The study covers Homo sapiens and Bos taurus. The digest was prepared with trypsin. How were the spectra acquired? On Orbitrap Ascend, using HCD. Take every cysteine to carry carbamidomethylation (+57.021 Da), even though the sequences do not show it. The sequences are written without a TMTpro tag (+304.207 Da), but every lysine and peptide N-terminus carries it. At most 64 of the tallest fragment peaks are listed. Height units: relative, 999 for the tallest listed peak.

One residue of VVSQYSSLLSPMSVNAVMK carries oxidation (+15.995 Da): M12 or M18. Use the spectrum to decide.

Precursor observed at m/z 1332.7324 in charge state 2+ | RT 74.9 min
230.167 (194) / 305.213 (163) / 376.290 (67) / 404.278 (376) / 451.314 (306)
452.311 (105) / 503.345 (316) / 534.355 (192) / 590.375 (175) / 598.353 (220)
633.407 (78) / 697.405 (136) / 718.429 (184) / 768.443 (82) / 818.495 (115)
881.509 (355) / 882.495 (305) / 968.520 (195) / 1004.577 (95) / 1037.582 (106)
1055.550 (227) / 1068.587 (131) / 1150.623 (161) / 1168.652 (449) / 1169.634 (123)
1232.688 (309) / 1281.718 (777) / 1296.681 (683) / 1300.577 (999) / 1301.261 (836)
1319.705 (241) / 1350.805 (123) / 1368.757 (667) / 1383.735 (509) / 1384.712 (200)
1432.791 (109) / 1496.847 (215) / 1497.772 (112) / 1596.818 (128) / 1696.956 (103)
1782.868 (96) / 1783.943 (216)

Result: site M18, VVSQYSSLLSPMSVNAVM[+15.9949]K. y2 at 598.353, y3 at 697.405 and y5 at 882.495 will fit M18 but will not fit M12.

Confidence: 90%
Identified fragments: 305.213 -> tag ion; 376.290 -> a1; 404.278 -> b1; 451.314 -> y1; 503.345 -> b2; 534.355 -> y2-CH4SO; 590.375 -> b3; 598.353 -> y2; 697.405 -> y3; 718.429 -> b4; 768.443 -> y4; 818.495 -> y5-CH4SO; 881.509 -> b5; 882.495 -> y5; 968.520 -> b6; 1055.550 -> b7; 1068.587 -> y7; 1150.623 -> b8-H2O; 1168.652 -> b8; 1232.688 -> y9-CH4SO; 1281.718 -> b9; 1296.681 -> y9; 1368.757 -> b10; 1383.735 -> y10; 1432.791 -> y11-CH4SO; 1596.818 -> b12; 1783.943 -> y14